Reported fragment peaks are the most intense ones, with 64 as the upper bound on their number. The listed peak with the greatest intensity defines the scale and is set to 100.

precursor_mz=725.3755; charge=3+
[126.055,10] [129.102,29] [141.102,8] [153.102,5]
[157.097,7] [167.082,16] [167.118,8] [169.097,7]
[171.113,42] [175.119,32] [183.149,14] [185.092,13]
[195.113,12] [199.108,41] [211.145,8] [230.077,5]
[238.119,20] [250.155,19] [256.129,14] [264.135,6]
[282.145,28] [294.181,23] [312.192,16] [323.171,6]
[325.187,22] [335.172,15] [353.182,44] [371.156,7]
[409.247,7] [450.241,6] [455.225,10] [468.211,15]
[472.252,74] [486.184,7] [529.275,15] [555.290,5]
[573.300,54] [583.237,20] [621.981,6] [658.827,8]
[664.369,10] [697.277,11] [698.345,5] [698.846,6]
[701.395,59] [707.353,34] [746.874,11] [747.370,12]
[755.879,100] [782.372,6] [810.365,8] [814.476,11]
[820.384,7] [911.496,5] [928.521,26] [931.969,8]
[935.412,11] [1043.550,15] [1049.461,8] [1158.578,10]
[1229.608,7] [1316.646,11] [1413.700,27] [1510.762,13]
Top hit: TPLPPSAPPSADDNIKTPAER
Confidence in the match: 99%
Modifications: none
Molecular formula: C94H152N26O33
Theoretical neutral mass: 2173.1015 Da
Share of listed intensity explained: 84%
Observed mass: 2173.105 Da
Marked peaks: 141.102 int(AP-CO), 157.097 int(PS-CO), 167.082 int(PS-H2O), 167.118 int(PP-CO), 169.097 int(AP), 171.113 a2, 175.119 y1, 183.149 int(PL-CO), 185.092 int(PS), 195.113 int(PP), 199.108 b2, 211.145 int(PL), 230.077 int(DN), 238.119 int(PSA-H2O), 256.129 int(PSA), 264.135 int(PPS-H2O), 282.145 int(PPS), 294.181 b3-H2O, 312.192 b3, 353.182 int(PPSA), 371.156 int(PSAD), 409.247 b4, 455.225 y4-NH3, 468.211 int(PPSAD), 472.252 y4, 486.184 int(PSADD), 555.290 y5-H2O, 573.300 y5, 583.237 int(PPSADD), 658.827 y12²⁺, 664.369 b7, 698.345 y13-H2O²⁺, 698.846 y13-NH3²⁺, 701.395 y6, 707.353 y13²⁺, 746.874 y14-H2O²⁺, 747.370 y14-NH3²⁺, 755.879 y14²⁺, 814.476 y7, 911.496 y8-NH3, 928.521 y8, 931.969 y18²⁺, 1043.550 y9, 1158.578 y10, 1229.608 y11, 1316.646 y12, 1413.700 y13, 1510.762 y14

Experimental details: Note that fragmentation was by HCD. The sample consists of synthetic peptides.